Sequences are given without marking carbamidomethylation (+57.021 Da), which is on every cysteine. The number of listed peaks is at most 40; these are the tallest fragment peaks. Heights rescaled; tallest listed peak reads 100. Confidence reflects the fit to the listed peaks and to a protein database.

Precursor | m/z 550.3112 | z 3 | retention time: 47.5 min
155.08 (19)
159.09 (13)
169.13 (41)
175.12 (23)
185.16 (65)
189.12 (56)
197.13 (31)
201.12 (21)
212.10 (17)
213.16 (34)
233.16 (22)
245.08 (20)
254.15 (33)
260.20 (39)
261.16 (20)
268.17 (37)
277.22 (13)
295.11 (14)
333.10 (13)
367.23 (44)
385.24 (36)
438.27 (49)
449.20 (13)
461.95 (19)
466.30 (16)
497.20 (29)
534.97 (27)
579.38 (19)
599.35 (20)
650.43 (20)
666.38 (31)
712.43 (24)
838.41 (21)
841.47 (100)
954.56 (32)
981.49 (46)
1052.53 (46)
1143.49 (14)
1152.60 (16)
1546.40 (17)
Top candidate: VLPGVIALDEADAPVAV
ID confidence: 0.90
Lower-ranked matches: none found
Molecular formula: C75H125N17O24
Monoisotopic mass: 1647.9083 Da
Bond coverage: 7 of 16
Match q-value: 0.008
Peak assignments: 185.16 a2; 189.12 y2; 213.16 b2; 254.15 PGV internal; 268.17 LPG internal; 367.23 b4; 385.24 y4; 438.27 PGVIA internal; 466.30 b5; 579.38 b6; 650.43 b7; 981.49 y10-H2O; 1052.53 y11-H2O

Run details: Sample species: Nicotiana benthamiana. Recorded for this sample: material: leaf; treatment: biotin labelling; time: 30 min; extract: streptavidin enrichment of biotinylated proteins. The protease used was trypsin. Instrument and fragmentation method: Q Exactive, HCD.